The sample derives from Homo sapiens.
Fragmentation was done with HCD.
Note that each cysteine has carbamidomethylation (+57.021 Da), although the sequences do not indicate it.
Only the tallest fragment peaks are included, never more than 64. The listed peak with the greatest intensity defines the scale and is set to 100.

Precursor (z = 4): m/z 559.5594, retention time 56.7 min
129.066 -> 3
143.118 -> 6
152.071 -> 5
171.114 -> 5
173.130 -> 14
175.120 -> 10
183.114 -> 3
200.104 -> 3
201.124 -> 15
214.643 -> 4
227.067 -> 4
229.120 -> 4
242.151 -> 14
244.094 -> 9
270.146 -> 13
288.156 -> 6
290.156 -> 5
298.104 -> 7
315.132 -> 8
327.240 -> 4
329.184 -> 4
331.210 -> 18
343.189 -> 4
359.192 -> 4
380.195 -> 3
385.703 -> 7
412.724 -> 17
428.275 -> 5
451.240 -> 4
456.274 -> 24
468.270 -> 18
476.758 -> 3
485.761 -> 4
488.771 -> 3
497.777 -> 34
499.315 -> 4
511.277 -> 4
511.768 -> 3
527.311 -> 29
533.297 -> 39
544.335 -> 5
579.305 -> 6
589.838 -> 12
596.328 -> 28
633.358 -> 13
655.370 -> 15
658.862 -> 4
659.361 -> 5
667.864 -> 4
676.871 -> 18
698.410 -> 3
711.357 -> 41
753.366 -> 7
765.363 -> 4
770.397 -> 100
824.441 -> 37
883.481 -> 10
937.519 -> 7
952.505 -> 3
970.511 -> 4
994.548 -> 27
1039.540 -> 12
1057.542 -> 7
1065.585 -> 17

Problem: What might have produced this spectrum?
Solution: RWIAQDLSSLAGLLDQHGVR
Reliability: secure

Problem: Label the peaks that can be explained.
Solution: 129.07 int(AG) | 143.12 int(GL-CO) | 171.11 int(GL) | 173.13 int(LS-CO) | 175.12 y1 | 183.11 int(LS-H2O) | 200.10 int(AQ) | 201.12 int(LS) | 229.12 int(DL) | 242.15 int(LAG) | 244.09 int(QD) | 270.15 int(LSS-H2O) | 288.16 int(LSS) | 290.16 y5-NH3++ | 315.13 int(AQD) | 329.18 int(SLAG) | 331.21 y3 | 343.19 b2 | 359.19 int(SSLA) | 385.70 b6++ | 412.72 y7++ | 428.28 a3 | 451.24 y4-NH3 | 456.27 b3 | 468.27 y4 | 476.76 b8-H2O++ | 485.76 b8++ | 488.77 y9-H2O++ | 497.78 y9++ | 499.32 a4 | 527.31 b4 | 533.30 y10++ | 579.31 y5-NH3 | 589.84 y11++ | 596.33 y5 | 633.36 y12++ | 655.37 b5 | 667.86 y13-H2O++ | 676.87 y13++ | 711.36 y6 | 753.37 b6-NH3 | 770.40 b6 | 824.44 y7 | 883.48 b7 | 937.52 y8 | 952.51 b8-H2O | 970.51 b8 | 994.55 y9 | 1039.54 b9-H2O | 1057.54 b9 | 1065.59 y10

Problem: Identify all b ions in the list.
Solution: b2, b3, b4, b5, b6, b7, b8 and b9.